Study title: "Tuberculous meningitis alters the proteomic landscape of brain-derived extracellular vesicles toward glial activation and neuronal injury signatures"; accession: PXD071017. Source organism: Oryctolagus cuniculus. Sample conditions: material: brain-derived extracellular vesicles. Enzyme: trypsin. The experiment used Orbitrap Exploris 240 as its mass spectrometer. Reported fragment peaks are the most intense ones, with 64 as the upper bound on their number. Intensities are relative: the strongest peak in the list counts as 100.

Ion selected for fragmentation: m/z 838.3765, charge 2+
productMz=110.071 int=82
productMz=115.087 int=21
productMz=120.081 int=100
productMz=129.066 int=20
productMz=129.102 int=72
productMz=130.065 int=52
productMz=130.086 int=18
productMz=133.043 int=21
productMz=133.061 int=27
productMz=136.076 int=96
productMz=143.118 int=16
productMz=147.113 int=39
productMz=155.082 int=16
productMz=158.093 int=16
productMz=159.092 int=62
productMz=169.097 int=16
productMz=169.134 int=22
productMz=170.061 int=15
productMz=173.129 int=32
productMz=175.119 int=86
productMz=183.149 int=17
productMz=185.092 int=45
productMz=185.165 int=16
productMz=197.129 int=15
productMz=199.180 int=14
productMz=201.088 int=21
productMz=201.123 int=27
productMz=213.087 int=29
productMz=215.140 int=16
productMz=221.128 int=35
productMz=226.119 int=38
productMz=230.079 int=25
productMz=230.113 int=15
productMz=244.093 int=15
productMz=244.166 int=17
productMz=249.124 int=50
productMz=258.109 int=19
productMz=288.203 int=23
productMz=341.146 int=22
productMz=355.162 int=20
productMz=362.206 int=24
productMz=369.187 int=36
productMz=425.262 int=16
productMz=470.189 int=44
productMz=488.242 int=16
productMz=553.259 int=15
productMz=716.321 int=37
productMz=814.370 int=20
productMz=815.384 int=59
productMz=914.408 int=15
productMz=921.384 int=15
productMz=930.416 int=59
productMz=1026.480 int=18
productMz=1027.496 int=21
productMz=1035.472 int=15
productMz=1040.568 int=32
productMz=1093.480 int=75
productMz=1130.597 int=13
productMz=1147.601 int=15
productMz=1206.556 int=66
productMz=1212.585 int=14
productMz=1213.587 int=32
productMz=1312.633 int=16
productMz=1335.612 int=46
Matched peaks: y_1+ +R 175.119; y_4+ +C[Carbamidomethyl]FA 553.259; y_5+ +Y 716.321; y_6+ +V 815.384; y_7+ +D 930.416; y_8+ +Y 1093.480; y_9+ +L 1206.556; y_10+ +E 1335.612; b_2+ +DP 213.087; b_3+ +Q 341.146; b_4+ +E 470.189; y_1-NH3+ 158.093; a_2+ 185.092; internal-PQE 355.162; imm(F) 120.081; imm(C(cam)) 133.043; imm(Y) 136.076
ID: DPQELYDVYC[Carbamidomethyl]FAR
Probability: 99%
Competing matches: none
Modifications: carbamidomethylation on C10 | Intensity explained: 41% | Taxon: Oryctolagus cuniculus | Neutral mass: 1674.738 Da | Residues the ladder does not order: D1-P2, C10-A12